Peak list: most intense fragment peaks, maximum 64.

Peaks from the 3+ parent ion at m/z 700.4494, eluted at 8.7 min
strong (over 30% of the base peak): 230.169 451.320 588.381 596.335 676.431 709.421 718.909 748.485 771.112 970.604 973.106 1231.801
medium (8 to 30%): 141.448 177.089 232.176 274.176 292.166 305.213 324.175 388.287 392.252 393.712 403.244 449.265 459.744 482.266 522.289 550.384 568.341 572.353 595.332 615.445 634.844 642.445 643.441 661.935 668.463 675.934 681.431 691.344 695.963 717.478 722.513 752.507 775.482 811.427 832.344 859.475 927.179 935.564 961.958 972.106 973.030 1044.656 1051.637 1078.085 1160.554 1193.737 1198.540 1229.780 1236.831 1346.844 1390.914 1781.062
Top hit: (tmtpro)-SGFIPLK(tmtpro)PTVK(tmtpro)
Conf.: 99%
Modified residues: a TMTpro tag on the N-terminus, a TMTpro tag on K7 and a TMTpro tag on K11
Elemental formula: C81[13C]21H170N16[15N]6O23
Monoisotopic mass: 2098.3336 Da
Matched intensity: 39%
Cleavages seen: 7 of 10
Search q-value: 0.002
Precursor neutral mass: 2098.326 Da
Cleavage: one end was not made by the enzyme
Matched peaks:
  305.213 cleaved tag
  392.252 b1
  449.265 b2
  451.320 y1
  550.384 y2
  568.341 a3
  596.335 b3
  643.441 int PLK(tmtpro)
  676.431 b7^2
  695.963 y7^2
  709.421 b4
  748.485 y4
  752.507 y8^2
  775.482 b9^2
  1390.914 y7

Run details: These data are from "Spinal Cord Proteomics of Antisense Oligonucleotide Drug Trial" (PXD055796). This sample is of Homo sapiens origin. Experimental condition: run type: fraction series; material: spinal cord tissue; extract: high-pH reversed-phase peptide fraction; fraction: 57. Enzyme used for proteolysis: trypsin. MS/MS on Orbitrap Astral, fragmentation by HCD.